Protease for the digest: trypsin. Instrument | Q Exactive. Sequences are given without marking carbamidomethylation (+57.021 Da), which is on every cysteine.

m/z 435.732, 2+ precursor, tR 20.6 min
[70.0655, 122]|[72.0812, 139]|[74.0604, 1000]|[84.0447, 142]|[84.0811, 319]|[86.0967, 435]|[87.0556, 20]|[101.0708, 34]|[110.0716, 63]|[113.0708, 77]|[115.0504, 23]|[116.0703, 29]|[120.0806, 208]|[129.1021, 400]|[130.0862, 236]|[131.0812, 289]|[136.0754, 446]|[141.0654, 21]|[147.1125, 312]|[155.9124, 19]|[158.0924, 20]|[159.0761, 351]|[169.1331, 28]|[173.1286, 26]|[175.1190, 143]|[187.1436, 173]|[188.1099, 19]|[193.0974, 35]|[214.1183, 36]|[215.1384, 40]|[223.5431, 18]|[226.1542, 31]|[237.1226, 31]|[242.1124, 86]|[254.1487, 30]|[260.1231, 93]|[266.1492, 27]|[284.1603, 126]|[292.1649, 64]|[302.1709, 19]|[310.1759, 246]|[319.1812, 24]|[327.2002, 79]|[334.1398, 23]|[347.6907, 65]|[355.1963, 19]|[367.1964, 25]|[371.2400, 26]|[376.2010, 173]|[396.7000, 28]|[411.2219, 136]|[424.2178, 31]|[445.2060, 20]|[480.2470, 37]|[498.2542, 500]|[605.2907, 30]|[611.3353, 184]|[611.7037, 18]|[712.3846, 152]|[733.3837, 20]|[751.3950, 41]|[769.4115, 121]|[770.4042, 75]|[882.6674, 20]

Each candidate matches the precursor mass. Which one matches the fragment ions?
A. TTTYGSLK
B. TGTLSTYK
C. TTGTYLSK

Answer: B

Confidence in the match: very strong, 99%
Annotated peaks: 147.1125 is y_1 | 310.1759 is y_2 | 411.2219 is y_3 | 498.2542 is y_4 | 611.3353 is y_5 | 712.3846 is y_6 | 769.4115 is y_7 | 159.0761 is b_2 | 260.1231 is b_3 | 129.1021 is y_1-H2O | 130.0862 is y_1-NH3 | 292.1649 is y_2-H2O | 480.2470 is y_4-H2O | 347.6907 is y_6-H2O++ | 751.3950 is y_7-H2O | 376.2010 is y_7-H2O++ | 141.0654 is b_2-H2O | 242.1124 is b_3-H2O | 355.1963 is b_4-H2O | 74.0604 is a_1 | 131.0812 is a_2 | 187.1436 is int. TL-CO | 215.1384 is int. TL | 284.1603 is int. TLS-H2O | 302.1709 is int. TLS | 84.0811 is imm(K-NH3) | 86.0967 is imm(L/I) | 136.0754 is imm(Y)